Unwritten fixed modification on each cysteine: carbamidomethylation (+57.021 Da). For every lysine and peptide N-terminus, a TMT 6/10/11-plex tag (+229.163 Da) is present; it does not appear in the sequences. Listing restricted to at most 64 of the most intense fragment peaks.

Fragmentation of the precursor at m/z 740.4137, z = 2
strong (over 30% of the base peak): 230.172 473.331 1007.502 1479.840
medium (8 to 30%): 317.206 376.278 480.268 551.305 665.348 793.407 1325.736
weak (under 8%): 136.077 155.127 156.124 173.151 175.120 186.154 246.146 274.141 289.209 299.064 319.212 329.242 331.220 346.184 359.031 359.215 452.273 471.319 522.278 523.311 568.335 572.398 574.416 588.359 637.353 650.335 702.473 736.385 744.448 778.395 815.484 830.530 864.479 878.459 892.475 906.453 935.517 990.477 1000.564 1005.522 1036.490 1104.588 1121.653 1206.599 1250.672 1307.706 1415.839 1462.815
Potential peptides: {"SYANAGVDPK": "99%"}
Precursor mass error: -0.4 ppm
Explained intensity: 67%
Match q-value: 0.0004
Order not fixed by the main ion series: none
Marked peaks: 136.077 [imm Y] | 230.172 [whole tag] | 289.209 [a1] | 317.206 [b1] | 376.278 [y1] | 452.273 [a2] | 473.331 [y2] | 480.268 [b2] | 523.311 [a3] | 551.305 [b3] | 588.359 [y3] | 637.353 [a4] | 665.348 [b4] | 736.385 [b5] | 744.448 [y5] | 793.407 [b6] | 815.484 [y6] | 864.479 [a7] | 892.475 [b7] | 990.477 [b8-NH3] | 1000.564 [y8] | 1007.502 [b8]

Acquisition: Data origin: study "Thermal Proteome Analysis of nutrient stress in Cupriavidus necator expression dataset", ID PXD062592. Organism: Cupriavidus necator H16. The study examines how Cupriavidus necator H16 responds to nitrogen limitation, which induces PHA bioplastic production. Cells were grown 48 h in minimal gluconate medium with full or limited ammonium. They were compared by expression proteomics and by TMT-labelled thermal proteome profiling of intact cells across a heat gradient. Protein cleavage by trypsin. Analysis was carried out on Q Exactive. The software merged each recognised isotope cluster into one peak at charge 1.